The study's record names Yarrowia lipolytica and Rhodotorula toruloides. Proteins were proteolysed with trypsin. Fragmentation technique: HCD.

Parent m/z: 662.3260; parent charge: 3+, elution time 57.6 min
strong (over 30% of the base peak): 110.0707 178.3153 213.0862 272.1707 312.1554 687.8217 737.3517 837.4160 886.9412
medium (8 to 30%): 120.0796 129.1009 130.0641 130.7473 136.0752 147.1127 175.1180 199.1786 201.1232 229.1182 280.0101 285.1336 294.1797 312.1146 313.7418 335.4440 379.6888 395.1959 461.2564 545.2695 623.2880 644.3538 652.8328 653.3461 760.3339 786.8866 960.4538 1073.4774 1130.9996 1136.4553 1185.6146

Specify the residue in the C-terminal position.
It is arginine (R).

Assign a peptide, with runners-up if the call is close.
PDVTVVGEEVTVHSMTER [very high, 99%]

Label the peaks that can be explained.
* 110.0707 = Imm-H
* 175.1180 = y1
* 201.1232 = int VT
* 213.0862 = b2
* 229.1182 = int EV
* 312.1554 = b3
* 395.1959 = b4-H2O
* 623.2880 = y5
* 687.8217 = y12^2+
* 737.3517 = y13^2+
* 760.3339 = y6
* 786.8866 = y14^2+
* 837.4160 = y15^2+
* 886.9412 = y16^2+
* 960.4538 = y8

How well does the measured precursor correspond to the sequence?
Against the calculated m/z of 662.3263, the error is -0.5 ppm.

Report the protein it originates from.
Exosome complex component RRP45 (FGENESH: predicted gene_7.417, A0A0K3CLT8, Rhodotorula toruloides), residues 187 to 204 (shared; other genes: 3).